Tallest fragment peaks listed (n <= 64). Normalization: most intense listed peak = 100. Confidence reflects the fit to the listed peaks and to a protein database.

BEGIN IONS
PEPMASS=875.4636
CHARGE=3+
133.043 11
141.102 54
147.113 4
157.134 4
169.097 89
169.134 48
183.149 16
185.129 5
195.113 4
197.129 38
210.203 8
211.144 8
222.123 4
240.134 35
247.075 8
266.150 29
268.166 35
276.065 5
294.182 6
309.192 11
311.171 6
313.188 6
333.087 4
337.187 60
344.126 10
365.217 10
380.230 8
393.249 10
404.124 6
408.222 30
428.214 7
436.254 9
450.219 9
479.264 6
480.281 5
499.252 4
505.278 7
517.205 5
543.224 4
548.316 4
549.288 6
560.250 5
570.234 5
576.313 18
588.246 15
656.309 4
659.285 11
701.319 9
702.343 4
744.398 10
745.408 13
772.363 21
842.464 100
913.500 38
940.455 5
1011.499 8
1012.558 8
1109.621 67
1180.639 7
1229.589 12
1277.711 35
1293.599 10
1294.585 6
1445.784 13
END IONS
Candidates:
1. ALC(cam)DGALAPAAPAPAPAPVAPPVVSSEK [firm]
Mods: carbamidomethylation on C3
Elemental formula: C117H190N30O36S
Calculated monoisotopic mass: 2623.3680 Da
Precursor error: +0.4 ppm
Explained intensity: 61%
Protein match: OmpA family protein (H16_A0788, Q0KDI6)
Protein positions: 66-93
Fragment assignments:
y8	842.464
y11	1109.621
internal PAAP	337.187
y9	913.500
internal APV	268.166
internal APA	240.134
y13	1277.711
internal PAAPA	408.222
internal PAP	266.150
b8	772.363
b6	588.246
y15	1445.784
y7	745.408
C(cam) immonium	133.043
internal PAPV	365.217
internal PPVV	393.249
internal PAPVA	436.254
b7	701.319
y4	450.219
b11	1011.499
y10	1012.558
y12	1180.639
internal PAAPAP	505.278
internal GALA	313.188
internal APAA	311.171
internal PPV	294.182
y5	549.288
internal C(cam)DGA	404.124
b2	185.129
b6-18	570.234
a6	560.250
b5	517.205
internal PPVVS	480.281
b10	940.455
y1	147.113
a2	157.134
internal C(cam)DG	333.087

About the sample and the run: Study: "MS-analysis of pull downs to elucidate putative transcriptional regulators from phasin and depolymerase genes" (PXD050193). Sample origin: Cupriavidus necator H16. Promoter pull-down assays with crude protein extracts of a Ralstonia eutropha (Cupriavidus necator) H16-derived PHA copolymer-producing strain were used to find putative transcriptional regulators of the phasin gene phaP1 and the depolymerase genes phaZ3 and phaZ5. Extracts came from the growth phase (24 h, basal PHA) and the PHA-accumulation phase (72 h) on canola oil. Conditions of this sample: strain: Re2058/pCB113 (derived from H16); material: promoter pull-down eluate from crude protein extract; medium: mineral salts medium with canola oil and urea; treatment: promoter DNA pull-down. The peptides come from proteins digested with trypsin. Tandem mass spectra were obtained on Q Exactive HF. These are deconvoluted peaks, so an ion of higher charge, the precursor included, can appear at its 1+ m/z.